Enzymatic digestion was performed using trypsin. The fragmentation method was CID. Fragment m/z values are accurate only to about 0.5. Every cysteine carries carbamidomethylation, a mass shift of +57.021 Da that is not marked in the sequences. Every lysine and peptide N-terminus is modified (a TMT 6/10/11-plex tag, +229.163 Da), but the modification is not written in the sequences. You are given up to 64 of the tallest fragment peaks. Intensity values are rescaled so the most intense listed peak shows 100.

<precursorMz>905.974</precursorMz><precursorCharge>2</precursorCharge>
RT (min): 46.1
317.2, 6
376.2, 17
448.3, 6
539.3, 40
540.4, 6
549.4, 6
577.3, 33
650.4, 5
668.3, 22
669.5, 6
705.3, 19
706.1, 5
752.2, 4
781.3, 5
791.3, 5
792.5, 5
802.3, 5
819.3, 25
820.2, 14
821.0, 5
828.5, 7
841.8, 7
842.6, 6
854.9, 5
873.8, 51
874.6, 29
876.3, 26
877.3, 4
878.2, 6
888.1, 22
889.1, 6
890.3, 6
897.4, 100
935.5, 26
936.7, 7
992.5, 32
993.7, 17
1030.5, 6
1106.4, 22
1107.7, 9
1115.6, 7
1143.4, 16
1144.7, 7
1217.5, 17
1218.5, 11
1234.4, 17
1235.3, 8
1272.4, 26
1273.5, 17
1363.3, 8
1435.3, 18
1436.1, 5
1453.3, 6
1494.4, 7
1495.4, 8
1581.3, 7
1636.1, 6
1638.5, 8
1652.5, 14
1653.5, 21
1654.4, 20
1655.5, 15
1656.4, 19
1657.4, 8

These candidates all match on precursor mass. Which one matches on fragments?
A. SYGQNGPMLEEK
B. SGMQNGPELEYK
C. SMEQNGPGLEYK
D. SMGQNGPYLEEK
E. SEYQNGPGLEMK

Candidate C: SMEQNGPGLEYK. Matches (b and y ions) = 5 for A, 10 for B, 20 for C, 6 for D and 4 for E.

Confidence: firm, 99%
Fragment matches:
y1: 376.2
y2: 539.3
y3: 668.3
y4: 781.3
y6: 935.5
y7: 992.5
y8: 1106.4
b1: 317.2
b2: 448.3
b3: 577.3
b4: 705.3
b5: 819.3
b6: 876.3
b8: 1030.5
b9: 1143.4
y9-NH3: 1217.5
b5-NH3: 802.3
a5: 791.3
y2 13C: 540.4
y3 13C: 669.5
b4 13C: 706.1
b5 13C: 820.2
b6 13C: 877.3
y6 13C: 936.7
y9-NH3 13C: 1218.5